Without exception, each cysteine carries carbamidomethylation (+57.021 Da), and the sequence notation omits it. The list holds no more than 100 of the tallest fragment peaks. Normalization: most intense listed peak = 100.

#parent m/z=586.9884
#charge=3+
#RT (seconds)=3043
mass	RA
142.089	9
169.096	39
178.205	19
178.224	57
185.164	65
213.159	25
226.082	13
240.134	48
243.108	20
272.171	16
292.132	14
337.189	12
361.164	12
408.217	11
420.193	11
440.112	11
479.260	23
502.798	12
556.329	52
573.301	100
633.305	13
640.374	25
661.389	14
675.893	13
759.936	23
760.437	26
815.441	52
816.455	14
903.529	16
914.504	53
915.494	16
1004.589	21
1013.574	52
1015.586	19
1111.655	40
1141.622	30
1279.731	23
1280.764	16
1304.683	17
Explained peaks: 573.301 y5 | 815.441 y6 | 408.217 y6++ | 914.504 y7 | 1013.574 y8 | 1141.622 y9 | 1304.683 y10 | 213.159 b2 | 185.164 a2
Peptide: VINQYQVVK[+114.0429]PTAER
Estimated confidence: 0.99
Next best: -
PTMs: a diglycine remnant of ubiquitin on K9
Molecular formula: C77H127N23O24
Error: +0.5 ppm
Share of listed intensity explained: 38%
Bond coverage: 7 of 13
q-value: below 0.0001
Source protein: Ubiquitin carboxyl-terminal hydrolase 10 (USP10, Q14694)
Residues: 772-785
Observed mass: 1757.943 Da

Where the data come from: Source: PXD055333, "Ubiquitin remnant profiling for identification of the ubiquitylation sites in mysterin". The biological source of the sample is Homo sapiens. Recorded for this sample: strain: HEK293T; material: cells; extract: K-ε-GG ubiquitin remnant peptide enrichment. Digestion enzyme: trypsin. Instrument used: Orbitrap Fusion Lumos. Fragmentation used: HCD.